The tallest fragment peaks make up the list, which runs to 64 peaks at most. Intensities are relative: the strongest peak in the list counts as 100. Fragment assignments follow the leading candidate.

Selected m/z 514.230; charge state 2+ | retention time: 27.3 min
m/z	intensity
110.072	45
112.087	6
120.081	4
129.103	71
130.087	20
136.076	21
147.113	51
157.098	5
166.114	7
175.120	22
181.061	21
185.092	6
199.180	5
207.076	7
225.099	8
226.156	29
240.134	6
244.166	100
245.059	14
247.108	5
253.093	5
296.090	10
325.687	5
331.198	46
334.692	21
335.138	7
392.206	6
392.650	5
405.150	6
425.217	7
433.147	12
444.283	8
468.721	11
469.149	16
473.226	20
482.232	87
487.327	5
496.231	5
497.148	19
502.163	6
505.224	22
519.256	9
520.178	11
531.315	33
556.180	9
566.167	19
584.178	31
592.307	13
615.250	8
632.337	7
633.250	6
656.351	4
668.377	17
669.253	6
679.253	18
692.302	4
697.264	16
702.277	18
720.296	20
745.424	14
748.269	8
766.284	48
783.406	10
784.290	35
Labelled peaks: y1 147.113; y2 244.166; y3 331.198; y4 444.283; y5 531.315; y6 668.377; y6^2 334.692; y7 783.406; y7^2 392.206; b2 245.059; b4 497.148; b5 584.178; b6 697.264; b7 784.290; b7^2 392.650; y1-18 129.103; y1-17 130.087; y2-18 226.156; y6-18^2 325.687; b2-64 181.061; b3-64 296.090; b4-64 433.147; b5-64 520.178; b5-18 566.167; b6-18 679.253; b7-64 720.296; b7-18 766.284; a4 469.149; a5 556.180; p-64^2 482.232; p-18^2 505.224; SP-28 internal 157.098; SP internal 185.092; HS internal 225.099; DH internal 253.093; HSIS internal 425.217; immonium H 110.072
Call: M[+15.9949]N[-17.0265]DHSISPK, probability 0.90
Explained intensity: 79%
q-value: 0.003
Protein: Transferrin (692564, O97158)
Residues: 158-166
Neutral mass: 1026.445 Da

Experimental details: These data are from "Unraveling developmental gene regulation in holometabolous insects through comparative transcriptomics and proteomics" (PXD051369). This one is from Bombyx mori. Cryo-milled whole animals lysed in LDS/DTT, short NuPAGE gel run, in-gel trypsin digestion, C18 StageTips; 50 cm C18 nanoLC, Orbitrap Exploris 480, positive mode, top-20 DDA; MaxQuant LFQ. Experimental condition: material: whole animal; time: pupa, day 3 post-pupation; stage: pupa. Proteolysis: trypsin. Acquisition: HCD on Orbitrap Exploris 480.